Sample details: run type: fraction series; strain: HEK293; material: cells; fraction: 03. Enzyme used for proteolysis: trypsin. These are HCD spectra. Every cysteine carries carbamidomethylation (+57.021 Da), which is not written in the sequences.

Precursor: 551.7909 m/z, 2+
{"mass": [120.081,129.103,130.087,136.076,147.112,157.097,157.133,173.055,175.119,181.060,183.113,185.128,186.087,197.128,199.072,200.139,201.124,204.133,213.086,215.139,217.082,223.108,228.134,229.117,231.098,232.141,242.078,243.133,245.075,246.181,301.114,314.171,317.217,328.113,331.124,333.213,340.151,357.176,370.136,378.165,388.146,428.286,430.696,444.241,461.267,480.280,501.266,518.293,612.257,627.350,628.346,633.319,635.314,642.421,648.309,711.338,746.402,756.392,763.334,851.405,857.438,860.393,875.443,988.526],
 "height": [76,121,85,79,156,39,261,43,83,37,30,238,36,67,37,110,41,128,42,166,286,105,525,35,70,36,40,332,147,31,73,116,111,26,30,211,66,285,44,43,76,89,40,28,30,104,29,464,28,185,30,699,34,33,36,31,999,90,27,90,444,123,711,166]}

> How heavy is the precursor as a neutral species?
Neutral mass: 1101.567 Da; formula: (m/z − 1.00728) × 2.

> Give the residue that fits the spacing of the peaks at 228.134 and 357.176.
Gap: 129.042 | Match: glutamate (E) | Residue mass: 129.043

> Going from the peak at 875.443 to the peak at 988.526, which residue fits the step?
Delta = 113.083; match: leucine or isoleucine (L/I) (residue mass 113.084).

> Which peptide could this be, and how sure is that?
[Carbamyl]-ALELDGQSVK - high

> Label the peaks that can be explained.
y1-H2O 129.103; y1-NH3 130.087; y1 147.112; int(DG) 173.055; int(GQ) 186.087; a2 200.139; int(LD-CO) 201.124; int(LE-CO) 215.139; b2 228.134; int(LD) 229.117; int(LE) 243.133; y2 246.181; int(DGQ) 301.114; y3 333.213; b3 357.176; int(DGQS) 388.146; y4-NH3 444.241; y4 461.267; y5-NH3 501.266; y5 518.293; y6 633.319; y7 746.402; y8-H2O 857.438; y8 875.443; y9 988.526